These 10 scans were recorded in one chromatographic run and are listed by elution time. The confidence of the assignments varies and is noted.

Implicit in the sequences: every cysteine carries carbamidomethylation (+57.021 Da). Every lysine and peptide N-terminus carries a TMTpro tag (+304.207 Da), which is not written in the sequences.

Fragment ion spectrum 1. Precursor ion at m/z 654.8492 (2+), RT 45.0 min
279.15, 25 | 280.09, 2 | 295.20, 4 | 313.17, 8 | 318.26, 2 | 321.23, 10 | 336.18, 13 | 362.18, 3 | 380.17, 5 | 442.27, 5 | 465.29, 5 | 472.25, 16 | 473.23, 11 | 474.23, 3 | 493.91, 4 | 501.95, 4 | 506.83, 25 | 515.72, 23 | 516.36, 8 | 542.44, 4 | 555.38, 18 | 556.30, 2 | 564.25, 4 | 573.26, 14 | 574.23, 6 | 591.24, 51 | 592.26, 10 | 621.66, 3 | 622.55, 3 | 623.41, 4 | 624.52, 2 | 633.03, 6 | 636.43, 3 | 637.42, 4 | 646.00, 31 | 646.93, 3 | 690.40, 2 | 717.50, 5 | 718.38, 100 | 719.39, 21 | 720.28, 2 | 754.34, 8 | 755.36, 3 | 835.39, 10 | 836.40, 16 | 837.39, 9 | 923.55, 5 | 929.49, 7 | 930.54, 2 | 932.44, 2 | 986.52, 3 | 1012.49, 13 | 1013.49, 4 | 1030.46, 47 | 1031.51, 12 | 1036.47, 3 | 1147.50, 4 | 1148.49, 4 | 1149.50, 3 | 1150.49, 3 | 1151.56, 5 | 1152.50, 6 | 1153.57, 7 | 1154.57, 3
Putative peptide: HLYPNTPY (prob. 99%)
PTMs: only the fixed ones | Backbone bonds with an ion: 5 of 7 | Source protein: DNA repair nuclease/redox regulator APEX1 (APEX1, P27695) | Protein's organism: Homo sapiens
Assignments: b3 718.38; y5 591.24; b6 1030.46; precursor-18^2 646.00; y2 279.15; b6^2 515.72; b3+i 719.39; b2 555.38; y5-18 573.26; b6-18 1012.49; b6+i 1031.51; y5+i 592.26; y6 754.34; b5 929.49; b1 442.27; y3 380.17; y6+i 755.36; y3-18 362.18; a3 690.40; b2+i 556.30; b5+i 930.54

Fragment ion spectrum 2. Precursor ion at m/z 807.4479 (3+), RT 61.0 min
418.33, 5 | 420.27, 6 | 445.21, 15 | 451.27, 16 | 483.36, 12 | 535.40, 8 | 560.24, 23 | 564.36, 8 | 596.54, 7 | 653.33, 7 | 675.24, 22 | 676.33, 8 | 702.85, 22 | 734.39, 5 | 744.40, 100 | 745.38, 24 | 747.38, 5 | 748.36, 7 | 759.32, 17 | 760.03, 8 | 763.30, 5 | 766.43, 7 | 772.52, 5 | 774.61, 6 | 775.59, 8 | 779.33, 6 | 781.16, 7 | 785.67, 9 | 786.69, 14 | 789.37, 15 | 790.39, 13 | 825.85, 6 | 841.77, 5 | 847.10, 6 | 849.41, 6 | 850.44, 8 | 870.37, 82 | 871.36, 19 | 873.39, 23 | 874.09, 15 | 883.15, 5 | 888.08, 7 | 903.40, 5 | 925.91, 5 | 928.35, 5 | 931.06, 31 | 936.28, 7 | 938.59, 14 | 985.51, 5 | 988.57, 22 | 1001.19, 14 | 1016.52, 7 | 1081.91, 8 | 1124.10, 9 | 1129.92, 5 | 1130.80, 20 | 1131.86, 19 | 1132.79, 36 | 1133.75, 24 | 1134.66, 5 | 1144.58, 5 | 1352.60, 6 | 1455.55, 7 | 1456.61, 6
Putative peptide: DLKPENVLLDN[+0.9840]DGNVR (prob. 99%)
PTMs: deamidation on N11 | Backbone bonds with an ion: 10 of 15 | Source protein: Rhodopsin kinase GRK1 (GRK1, Q15835) | Protein's organism: Homo sapiens
Assignments: b11^2 931.06; b10^2 873.39; y5 560.24; b7^2 702.85; b12^2 988.57; y6 675.24; b8^2 759.32; y4 445.21; y15^2 1001.19; b3^2 483.36; b15^2 1124.10; y6+i 676.33; b5^2 596.54; y13 1455.55; b6^2 653.33; y9 1016.52; y13+i 1456.61; b1 420.27; y8 903.40

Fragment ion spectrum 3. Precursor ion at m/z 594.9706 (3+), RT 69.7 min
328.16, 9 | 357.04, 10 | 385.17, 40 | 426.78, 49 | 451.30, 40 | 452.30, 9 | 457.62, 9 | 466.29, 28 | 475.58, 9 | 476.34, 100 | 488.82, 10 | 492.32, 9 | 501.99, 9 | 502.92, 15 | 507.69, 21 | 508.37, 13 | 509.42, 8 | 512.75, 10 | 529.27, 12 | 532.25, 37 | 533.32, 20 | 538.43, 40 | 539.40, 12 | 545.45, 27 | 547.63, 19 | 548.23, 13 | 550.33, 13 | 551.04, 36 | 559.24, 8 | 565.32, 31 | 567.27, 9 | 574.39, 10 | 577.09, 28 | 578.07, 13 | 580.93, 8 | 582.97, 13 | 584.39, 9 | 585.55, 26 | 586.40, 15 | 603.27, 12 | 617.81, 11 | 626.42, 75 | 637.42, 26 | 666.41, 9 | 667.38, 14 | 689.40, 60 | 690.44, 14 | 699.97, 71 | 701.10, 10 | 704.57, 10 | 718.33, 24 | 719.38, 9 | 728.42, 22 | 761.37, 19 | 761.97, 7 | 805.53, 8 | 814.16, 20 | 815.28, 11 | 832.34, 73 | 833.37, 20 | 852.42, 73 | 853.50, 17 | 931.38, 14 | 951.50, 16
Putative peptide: LGDVYVNDAFGTAH (prob. 99%)
PTMs: only the fixed ones | Backbone bonds with an ion: 8 of 13
Assignments: b9^2 626.42; b5 852.42; y8 832.34; b10^2 699.97; b4 689.40; y4 385.17; y5 532.25; y9^2 466.29; y7 718.33; b11^2 728.42; y8+i 833.37; b5+i 853.50; b6 951.50; b4+i 690.44; y9 931.38; y10^2 548.23; y6 603.27; y3 328.16; y7+i 719.38; b13-18^2 805.53

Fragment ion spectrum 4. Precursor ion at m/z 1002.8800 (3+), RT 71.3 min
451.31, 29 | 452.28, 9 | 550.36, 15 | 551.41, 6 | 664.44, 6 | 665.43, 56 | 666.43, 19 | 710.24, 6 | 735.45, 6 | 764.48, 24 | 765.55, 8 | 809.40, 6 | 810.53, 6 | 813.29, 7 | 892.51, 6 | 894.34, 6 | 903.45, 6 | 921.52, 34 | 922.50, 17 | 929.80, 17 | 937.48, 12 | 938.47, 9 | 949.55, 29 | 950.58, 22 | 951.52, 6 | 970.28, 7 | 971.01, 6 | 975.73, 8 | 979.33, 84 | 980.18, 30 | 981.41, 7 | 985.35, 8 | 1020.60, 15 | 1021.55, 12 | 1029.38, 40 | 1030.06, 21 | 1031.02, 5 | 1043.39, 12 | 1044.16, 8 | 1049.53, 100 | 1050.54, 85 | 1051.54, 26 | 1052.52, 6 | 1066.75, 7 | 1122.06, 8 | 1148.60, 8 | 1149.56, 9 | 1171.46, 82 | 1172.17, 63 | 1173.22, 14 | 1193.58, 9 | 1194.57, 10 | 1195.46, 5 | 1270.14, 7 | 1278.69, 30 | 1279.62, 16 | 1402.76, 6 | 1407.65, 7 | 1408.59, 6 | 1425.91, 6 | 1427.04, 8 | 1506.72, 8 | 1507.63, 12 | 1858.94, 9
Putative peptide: TTDLSVQ[+0.9840]PPSADLEVQAGQVDVK (prob. 90%)
PTMs: deamidation on Q7 | Backbone bonds with an ion: 13 of 22 | Source protein: Protein AHNAK2 (AHNAK2, Q8IVF2) | Protein's organism: Homo sapiens
Assignments: b18-18^2 1049.53; y16^2 979.33; b20^2 1171.46; y3 665.43; b17^2 1029.38; b6 921.52; b22^2 1278.69; y1 451.31; y6 949.55; y4 764.48; y6+i 950.58; y3+i 666.43; b6+i 922.50; y2 550.36; y7 1020.60; y17^2 1043.39; y7+i 1021.55; y20^2 1193.58; b15 1858.94; y1+i 452.28; b19^2 1122.06; y4+i 765.55; y8 1148.60; y5 892.51; b6-18 903.45; b11 1402.76; y2+i 551.41; b4 735.45

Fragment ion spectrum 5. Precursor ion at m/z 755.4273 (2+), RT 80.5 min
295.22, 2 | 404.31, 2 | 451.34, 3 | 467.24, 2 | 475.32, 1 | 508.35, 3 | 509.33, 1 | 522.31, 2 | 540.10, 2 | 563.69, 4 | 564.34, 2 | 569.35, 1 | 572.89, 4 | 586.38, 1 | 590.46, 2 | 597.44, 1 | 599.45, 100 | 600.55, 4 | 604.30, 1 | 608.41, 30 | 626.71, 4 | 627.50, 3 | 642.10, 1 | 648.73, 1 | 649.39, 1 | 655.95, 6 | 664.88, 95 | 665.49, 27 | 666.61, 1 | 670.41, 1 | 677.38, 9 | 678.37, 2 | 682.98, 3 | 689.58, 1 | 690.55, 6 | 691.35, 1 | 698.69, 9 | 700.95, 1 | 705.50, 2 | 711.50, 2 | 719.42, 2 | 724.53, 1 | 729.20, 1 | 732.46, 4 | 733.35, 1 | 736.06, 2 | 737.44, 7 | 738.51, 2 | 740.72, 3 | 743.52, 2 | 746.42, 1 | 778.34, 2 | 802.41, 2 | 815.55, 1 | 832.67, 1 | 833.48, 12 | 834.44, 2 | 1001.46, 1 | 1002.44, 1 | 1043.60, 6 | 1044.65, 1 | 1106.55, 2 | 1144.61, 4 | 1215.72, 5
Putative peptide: VAEQTPLTALY (prob. 90%)
PTMs: only the fixed ones | Backbone bonds with an ion: 5 of 10 | Source protein: Aldehyde dehydrogenase, mitochondrial (ALDH2, P05091) | Protein's organism: Homo sapiens
Assignments: b5 833.48; y6 677.38; b7 1043.60; b9 1215.72; b8 1144.61; b4 732.46; b5+i 834.44; y6+i 678.37; b4+i 733.35; b7+i 1044.65

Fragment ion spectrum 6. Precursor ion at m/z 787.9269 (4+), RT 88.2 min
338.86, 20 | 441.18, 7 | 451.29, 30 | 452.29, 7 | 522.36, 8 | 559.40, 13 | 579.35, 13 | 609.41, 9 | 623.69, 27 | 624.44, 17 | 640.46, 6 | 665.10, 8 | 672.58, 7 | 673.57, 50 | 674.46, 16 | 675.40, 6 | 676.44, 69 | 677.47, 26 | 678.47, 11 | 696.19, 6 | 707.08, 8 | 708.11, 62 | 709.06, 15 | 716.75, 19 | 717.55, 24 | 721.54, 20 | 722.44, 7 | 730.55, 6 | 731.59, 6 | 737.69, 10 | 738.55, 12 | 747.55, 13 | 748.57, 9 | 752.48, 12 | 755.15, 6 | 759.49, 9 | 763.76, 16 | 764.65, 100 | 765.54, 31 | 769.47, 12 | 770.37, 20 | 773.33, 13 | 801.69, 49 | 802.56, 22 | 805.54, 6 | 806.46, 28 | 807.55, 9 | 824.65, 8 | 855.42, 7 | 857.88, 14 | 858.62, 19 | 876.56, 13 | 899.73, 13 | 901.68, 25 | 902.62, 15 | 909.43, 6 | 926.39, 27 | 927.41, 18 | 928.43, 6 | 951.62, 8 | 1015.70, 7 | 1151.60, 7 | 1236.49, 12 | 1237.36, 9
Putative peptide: AEVMAPDVEVSLPSVEVDVEAPGAK isolated at M+2 (prob. 99%)
PTMs: only the fixed ones | Backbone bonds with an ion: 11 of 24 | Source protein: Protein AHNAK2 (AHNAK2, Q8IVF2) | Protein's organism: Homo sapiens
Assignments: b12-18^2 764.65; y4 676.44; b10^2 673.57; y13^2 801.69; y1 451.29; b5 806.46; y4+i 677.47; y15^2 901.68; y4^2 338.86; y14^2 857.88; y6 876.56; y5 747.55; b12^2 773.33; y3 579.35; b21^2 1236.49; b5+i 807.55; y2 522.36; y1+i 452.29; y17^2 1015.70; y5-17 730.55

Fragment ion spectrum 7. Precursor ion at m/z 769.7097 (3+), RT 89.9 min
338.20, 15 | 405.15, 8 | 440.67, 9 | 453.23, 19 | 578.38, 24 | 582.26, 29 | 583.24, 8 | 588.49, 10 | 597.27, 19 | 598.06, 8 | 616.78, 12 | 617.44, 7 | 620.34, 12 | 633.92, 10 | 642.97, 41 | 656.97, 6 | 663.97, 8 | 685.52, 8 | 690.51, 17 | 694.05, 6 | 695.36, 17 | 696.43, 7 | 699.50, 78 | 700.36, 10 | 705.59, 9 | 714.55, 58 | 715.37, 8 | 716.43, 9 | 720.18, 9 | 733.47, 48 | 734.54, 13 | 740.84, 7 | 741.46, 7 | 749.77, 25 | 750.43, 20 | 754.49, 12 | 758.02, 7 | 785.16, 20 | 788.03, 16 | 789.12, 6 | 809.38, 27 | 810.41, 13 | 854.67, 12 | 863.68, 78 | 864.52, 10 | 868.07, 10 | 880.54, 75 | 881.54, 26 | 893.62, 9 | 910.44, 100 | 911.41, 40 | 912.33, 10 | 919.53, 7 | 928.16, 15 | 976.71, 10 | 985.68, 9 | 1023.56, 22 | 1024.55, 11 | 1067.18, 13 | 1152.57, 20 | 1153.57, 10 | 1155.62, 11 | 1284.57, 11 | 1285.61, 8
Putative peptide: SLDLFN[+0.9840]CEITNLEDYR (prob. 98%)
PTMs: deamidation on N6 | Backbone bonds with an ion: 13 of 15 | Source protein: Acidic leucine-rich nuclear phosphoprotein 32 family member E (ANP32E, Q9BTT0) | Protein's organism: Homo sapiens
Assignments: y7 910.44; b9^2 699.50; b12^2 863.68; b5 880.54; y11^2 714.55; b4 733.47; b8^2 642.97; y7+i 911.41; y4 582.26; y6 809.38; b5+i 881.54; b10^2 749.77; y8 1023.56; y9 1152.57; y3 453.23; y5 695.36; b9-18^2 690.51; y12^2 788.03; b13^2 928.16; y2 338.20; b15^2 1067.18; b4+i 734.54; y6+i 810.41; b3 620.34; b12-18^2 854.67; b8 1284.57; y8+i 1024.55; b7 1155.62; y9+i 1153.57; b14-18^2 976.71; b8-18^2 633.92; b14^2 985.68; y4+i 583.24; b8+i 1285.61; y5+i 696.43; b10-18^2 740.84; y10^2 656.97

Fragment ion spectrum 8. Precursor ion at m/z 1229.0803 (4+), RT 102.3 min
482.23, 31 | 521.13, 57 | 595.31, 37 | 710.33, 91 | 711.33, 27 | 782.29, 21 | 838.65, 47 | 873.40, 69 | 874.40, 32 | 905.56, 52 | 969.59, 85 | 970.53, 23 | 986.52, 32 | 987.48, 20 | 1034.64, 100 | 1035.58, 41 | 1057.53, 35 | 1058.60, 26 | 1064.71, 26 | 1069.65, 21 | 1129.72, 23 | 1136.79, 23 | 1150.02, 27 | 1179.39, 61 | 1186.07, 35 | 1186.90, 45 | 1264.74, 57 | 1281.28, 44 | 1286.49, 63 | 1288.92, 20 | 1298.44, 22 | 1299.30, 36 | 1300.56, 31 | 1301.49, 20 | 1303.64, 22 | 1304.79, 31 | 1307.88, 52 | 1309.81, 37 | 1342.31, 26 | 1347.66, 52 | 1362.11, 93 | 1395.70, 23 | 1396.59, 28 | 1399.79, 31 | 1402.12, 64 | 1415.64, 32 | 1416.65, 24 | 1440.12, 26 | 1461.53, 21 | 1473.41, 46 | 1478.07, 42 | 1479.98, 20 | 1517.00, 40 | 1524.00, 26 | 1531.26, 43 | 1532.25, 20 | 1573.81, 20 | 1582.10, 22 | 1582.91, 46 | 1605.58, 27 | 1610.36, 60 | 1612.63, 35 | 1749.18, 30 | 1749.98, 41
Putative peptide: VSDTVVEPYNATLSIHQLVEN[+0.9840]TDETYCIDN[+0.9840]EALYDICFR (prob. 50%); alternatively VSDTVVEPYN[+0.9840]ATLSIHQLVENTDETYCIDN[+0.9840]EALYDICFR (prob. 20%); alternatively VSDTVVEPYN[+0.9840]ATLSIHQLVEN[+0.9840]TDETYCIDNEALYDICFR (prob. 5%)
Assignments for the first candidate: b7 1034.64; y5 710.33; y6 873.40; b6 905.56; b25^2 1531.26; b7+i 1035.58; y4 595.31; y8 1057.53; b26^2 1612.63; b19^2 1186.07; y7 986.52; y6+i 874.40; y3 482.23; b28^2 1749.18; y5+i 711.33; y18^2 1150.02; y8+i 1058.60; y11 1416.65; b18^2 1136.79; y7+i 987.48

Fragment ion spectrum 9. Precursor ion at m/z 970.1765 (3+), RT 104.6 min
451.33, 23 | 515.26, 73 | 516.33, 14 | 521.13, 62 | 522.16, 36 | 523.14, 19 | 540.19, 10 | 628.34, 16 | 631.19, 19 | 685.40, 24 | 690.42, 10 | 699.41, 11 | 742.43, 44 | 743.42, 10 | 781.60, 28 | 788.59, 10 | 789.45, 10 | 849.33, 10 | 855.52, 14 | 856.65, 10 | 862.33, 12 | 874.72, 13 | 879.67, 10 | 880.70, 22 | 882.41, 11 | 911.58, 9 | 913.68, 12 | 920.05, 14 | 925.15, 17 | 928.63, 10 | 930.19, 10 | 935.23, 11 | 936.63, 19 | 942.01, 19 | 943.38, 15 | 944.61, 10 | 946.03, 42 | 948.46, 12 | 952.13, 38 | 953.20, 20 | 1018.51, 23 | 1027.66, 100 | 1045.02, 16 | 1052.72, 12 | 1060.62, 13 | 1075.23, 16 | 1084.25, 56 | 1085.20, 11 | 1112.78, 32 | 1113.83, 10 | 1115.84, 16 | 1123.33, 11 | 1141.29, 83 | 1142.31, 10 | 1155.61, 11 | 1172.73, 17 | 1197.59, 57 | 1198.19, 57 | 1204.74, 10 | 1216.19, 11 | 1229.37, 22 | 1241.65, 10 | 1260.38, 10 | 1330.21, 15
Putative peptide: LATGDSEILDLESELYLGGLPEGGR (prob. 90%)
PTMs: only the fixed ones | Backbone bonds with an ion: 10 of 24 | Source protein: Neurexin-2 (NRXN2, Q9P2S2) | Protein's organism: Homo sapiens
Assignments: b16^2 1027.66; b19^2 1141.29; y5 515.26; b20^2 1197.59; b17^2 1084.25; y8 742.43; b15^2 946.03; b18^2 1112.78; b12^2 781.60; y7 685.40; y10 1018.51; b14-18^2 880.70; y12^2 631.19; b17-18^2 1075.23; y6 628.34; y9 855.52; y5+i 516.33; y8+i 743.42; b9 1204.74; b6 849.33; y9+i 856.65

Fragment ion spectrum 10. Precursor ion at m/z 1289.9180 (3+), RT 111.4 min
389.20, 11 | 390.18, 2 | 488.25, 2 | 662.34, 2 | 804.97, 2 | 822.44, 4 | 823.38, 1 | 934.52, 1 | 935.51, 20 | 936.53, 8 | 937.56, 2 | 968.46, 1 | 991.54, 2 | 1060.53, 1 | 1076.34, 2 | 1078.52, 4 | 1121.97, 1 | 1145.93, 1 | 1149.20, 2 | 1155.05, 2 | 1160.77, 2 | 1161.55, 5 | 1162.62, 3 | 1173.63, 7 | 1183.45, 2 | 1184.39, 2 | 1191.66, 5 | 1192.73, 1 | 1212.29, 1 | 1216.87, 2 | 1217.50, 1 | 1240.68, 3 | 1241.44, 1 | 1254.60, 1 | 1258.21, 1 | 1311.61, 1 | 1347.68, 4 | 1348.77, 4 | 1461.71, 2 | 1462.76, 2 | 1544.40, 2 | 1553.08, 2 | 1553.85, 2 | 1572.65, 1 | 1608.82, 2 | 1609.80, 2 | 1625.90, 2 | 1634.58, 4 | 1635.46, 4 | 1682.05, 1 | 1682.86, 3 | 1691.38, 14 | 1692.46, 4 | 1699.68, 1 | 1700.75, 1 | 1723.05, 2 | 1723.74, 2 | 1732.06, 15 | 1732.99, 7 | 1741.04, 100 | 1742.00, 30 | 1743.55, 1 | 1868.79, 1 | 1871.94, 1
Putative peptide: CVEELPEWNFDGSSTLQSEGSNSDMYLVPAAM (prob. 90%)
PTMs: only the fixed ones | Backbone bonds with an ion: 8 of 31 | Source protein: Glutamine synthetase (GLUL, P15104) | Protein's organism: Homo sapiens
Assignments: b5 935.51; y4 389.20; b5+i 936.53; b7 1161.55; b8 1347.68; b8+i 1348.77; b4 822.44; b7+i 1162.62; b11 1723.74; b10+i 1609.80; b10^2 804.97; b9 1461.71; b10 1608.82; y4+i 390.18; b9+i 1462.76; b4+i 823.38

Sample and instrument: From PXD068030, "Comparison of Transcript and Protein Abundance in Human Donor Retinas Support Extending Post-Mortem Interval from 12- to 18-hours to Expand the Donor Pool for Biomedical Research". The biological material was derived from Homo sapiens. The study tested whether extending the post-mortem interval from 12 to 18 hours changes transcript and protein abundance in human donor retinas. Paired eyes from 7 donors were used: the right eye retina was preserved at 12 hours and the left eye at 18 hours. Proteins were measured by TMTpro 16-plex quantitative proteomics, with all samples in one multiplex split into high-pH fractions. Experimental condition: material: retina (macular punch inferior to fovea); mixed in multiplex: post-mortem interval 12 h and 18 h, 7 donors; fraction: high pH fraction 22% acetonitrile. Cleaved with trypsin. Instrument: Orbitrap Eclipse, CID. Fragment masses are of low resolution, good to about 0.5 m/z.